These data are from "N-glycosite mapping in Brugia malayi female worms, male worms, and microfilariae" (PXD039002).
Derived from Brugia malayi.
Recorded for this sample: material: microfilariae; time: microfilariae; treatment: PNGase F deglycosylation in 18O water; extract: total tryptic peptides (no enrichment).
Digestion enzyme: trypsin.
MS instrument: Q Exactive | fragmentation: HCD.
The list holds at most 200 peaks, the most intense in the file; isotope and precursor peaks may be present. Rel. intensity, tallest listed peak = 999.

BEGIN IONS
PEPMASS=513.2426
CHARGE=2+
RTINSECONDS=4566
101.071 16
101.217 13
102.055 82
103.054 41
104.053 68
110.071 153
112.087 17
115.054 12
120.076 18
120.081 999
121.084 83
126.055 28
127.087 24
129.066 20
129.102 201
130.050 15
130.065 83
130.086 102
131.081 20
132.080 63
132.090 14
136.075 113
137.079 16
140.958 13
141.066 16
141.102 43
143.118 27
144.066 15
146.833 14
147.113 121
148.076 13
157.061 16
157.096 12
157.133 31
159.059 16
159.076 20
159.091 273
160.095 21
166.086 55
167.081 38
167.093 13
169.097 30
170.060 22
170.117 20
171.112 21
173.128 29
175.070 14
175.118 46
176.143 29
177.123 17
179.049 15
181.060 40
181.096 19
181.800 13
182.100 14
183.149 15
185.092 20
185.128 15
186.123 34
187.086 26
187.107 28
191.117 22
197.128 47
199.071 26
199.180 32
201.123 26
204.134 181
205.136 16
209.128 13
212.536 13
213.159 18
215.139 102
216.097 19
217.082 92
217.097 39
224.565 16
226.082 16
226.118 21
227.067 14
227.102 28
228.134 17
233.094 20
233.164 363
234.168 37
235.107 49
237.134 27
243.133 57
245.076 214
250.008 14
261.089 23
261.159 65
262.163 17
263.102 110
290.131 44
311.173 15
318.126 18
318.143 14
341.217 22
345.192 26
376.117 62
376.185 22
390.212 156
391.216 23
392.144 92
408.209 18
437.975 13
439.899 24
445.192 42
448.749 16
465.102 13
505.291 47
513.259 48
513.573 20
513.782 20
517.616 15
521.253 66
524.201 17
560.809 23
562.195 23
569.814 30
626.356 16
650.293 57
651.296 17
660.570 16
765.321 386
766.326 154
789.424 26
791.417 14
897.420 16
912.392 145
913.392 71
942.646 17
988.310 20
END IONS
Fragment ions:
E immonium 102.055
M immonium 104.053
F immonium 120.081
F immonium 13C 121.084
y1-H2O 129.102
y1-NH3 130.086
y1 147.113
W immonium 159.091
W immonium 13C 160.095
y2-H2O 186.123
y2-NH3 187.107
y2 204.134
y2 13C 205.136
internal DE-CO 217.082
internal DE-H2O 227.067
internal EM-CO 233.094
a2 233.164
a2 13C 234.168
internal FD-CO 235.107
internal DE 245.076
internal EM 261.089
b2 261.159
b2 13C 262.163
internal FD 263.102
internal MW-CO 290.131
internal MW 318.126
internal DEM 376.117
b3 376.185
y3 390.212
y3 13C 391.216
internal FDE 392.144
y4 521.253
internal DEMW 562.195
y5 650.293
y5 13C 651.296
y6 765.321
y6 13C 766.326
y7 912.392
y7 13C 913.392
Putative peptide: LFDEMWGK
Assignment confidence: 99%
Modifications: none; Calculated monoisotopic mass: 1024.4688 Da; Bond coverage: 7 of 7; Neutral mass: 1024.471 Da